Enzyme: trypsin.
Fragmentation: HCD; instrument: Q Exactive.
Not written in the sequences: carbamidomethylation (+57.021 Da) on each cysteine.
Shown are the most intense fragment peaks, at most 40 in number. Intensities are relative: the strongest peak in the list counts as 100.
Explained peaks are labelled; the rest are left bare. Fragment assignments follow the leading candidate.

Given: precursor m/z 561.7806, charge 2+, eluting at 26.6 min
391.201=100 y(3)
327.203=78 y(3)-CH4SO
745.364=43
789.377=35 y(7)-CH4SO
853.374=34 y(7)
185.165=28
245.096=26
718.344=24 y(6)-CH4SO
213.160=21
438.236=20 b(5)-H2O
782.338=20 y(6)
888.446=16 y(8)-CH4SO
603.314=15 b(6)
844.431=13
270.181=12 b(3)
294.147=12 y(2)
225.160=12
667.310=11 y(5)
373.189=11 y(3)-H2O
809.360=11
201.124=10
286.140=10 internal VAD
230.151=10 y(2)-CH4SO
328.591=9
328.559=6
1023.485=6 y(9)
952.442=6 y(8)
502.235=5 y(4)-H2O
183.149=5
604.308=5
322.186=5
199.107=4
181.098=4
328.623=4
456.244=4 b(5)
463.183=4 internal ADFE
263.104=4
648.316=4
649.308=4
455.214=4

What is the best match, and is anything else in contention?
VAVADFEPM(+15.99)K
Reliability: high

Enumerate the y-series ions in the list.
y2, y3, y5, y6, y7, y8 and y9.

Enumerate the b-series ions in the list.
b3, b5 and b6.

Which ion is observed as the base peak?
The ion observed at m/z 391.201 is y(3). It represents the last 3 residues (PMK), charge 1+.

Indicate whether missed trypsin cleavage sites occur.
No missed sites.